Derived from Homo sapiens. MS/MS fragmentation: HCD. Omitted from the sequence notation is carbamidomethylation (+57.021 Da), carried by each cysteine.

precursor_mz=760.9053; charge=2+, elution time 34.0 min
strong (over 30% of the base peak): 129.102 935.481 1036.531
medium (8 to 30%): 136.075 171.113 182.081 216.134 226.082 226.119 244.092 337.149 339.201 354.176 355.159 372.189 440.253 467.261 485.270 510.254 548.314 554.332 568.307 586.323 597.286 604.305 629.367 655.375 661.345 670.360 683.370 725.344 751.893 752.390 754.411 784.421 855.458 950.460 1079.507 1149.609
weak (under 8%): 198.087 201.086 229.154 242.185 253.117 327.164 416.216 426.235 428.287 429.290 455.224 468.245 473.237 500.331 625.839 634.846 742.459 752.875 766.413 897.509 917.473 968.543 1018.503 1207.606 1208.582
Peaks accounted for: 182.081: y1 +Y | 253.117: y2 +A | 510.254: y4 +KE | 597.286: y5 +S | 725.344: y6 +Q | 935.481: y8 +PI | 468.245: y8^2 | 1036.531: y9 +T | 1149.609: y10 +I | 244.092: b2 +(ac)-SN | 372.189: b3 +K | 485.270: b4 +I | 586.323: b5 +T | 683.370: b6 +P | 634.846: b11^2 | 670.360: b12^2 +A | 917.473: y8-18 | 226.082: b2-18 | 354.176: b3-18 | 355.159: b3-17 | 467.261: b4-18 | 568.307: b5-18 | 625.839: b11-18^2 | 655.375: a6 | 751.893: precursor-18^2 | 752.390: precursor-17^2 | 201.086: int EA | 216.134: int SK | 242.185: int KI | 339.201: int PIQ | 416.216: int SKEA | 426.235: int PIQS | 473.237: int QSKE | 554.332: int PIQSK | 136.075: immonium Y
Plausible peptides:
#1 (ac)-SNKITPIQSKEAY [90%]
Modifications: acetylation on the N-terminus; Calculated monoisotopic mass: 1519.7882 Da; Matched intensity: 58%; Protein: Adenylate kinase 4, mitochondrial (AK4, P27144); Organism: Homo sapiens; Order taken from the database: S1-N2, K10-E11